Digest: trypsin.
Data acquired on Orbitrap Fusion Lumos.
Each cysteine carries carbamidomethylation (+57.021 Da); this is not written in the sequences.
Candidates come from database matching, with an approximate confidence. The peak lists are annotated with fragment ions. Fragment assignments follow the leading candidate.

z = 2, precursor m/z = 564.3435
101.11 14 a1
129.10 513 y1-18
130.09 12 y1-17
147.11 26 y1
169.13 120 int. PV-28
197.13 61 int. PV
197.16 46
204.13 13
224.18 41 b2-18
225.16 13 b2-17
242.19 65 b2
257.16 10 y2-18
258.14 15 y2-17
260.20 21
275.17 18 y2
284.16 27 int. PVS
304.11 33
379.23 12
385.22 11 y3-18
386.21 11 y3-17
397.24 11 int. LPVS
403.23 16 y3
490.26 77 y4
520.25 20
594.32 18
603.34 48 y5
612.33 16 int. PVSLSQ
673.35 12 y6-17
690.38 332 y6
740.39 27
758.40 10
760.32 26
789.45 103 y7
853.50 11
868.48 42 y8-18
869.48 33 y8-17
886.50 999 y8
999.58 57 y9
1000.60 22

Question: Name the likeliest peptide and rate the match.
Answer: KLPVSLSQQK
Est. probability: 0.99
Also possible: none in contention

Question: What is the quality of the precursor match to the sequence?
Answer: theoretical_mz=564.3428; error=+1.3 ppm.

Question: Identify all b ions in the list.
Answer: b2.